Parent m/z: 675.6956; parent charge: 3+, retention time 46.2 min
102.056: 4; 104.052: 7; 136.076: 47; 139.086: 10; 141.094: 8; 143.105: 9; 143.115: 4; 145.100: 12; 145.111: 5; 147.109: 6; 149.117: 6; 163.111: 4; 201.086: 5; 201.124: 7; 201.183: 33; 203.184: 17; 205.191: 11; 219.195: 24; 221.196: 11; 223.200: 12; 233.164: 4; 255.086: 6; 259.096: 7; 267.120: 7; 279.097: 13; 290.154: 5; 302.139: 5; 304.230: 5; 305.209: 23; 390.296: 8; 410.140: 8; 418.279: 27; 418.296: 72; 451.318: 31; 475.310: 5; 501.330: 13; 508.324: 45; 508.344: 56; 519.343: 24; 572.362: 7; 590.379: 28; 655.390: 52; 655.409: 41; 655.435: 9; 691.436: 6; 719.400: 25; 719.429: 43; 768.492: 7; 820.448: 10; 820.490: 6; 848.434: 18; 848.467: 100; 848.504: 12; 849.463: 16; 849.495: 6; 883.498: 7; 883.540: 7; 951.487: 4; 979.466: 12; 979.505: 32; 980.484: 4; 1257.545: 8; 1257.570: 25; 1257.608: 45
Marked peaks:
mz,ion
451.318,y(1) +K[iTRAQ8plex]
508.344,y(2) +G
655.409,y(3) +F
768.492,y(4) +I
418.296,b(1) +[iTRAQ8plex]-I
519.343,b(2) +T
590.379,b(3) +A
719.429,b(4) +E
848.467,b(5) +E
979.505,b(6) +M
1257.608,b(8) +YD
501.330,b(2)-H2O
572.362,b(3)-H2O
390.296,a(1)
201.086,AE internal
279.097,YD internal
410.140,MYD internal
102.056,immonium E
104.052,immonium M
136.076,immonium Y
849.463,b(5) M+1
Peptide: [iTRAQ8plex]-ITAEEMYDIFGK[iTRAQ8plex] (99%)
Modified residues: an iTRAQ 8-plex tag on the N-terminus and an iTRAQ 8-plex tag on K12; Formula: C78[13C]14H145N19[15N]2O27S; Theoretical neutral mass: 2024.0750 Da; Explained intensity: 53%; Bond coverage: 10 of 11; Protein: RRM domain-containing protein (SF3B6, A0ABI7WY59); Position in protein: 30-41; Stretches of unproven order: Y7-D8

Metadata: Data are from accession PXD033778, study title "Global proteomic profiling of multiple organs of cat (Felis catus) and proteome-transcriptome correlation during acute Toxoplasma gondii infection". Source organism: Felis catus. Digestion was done with trypsin. Spectra were acquired on TripleTOF 5600.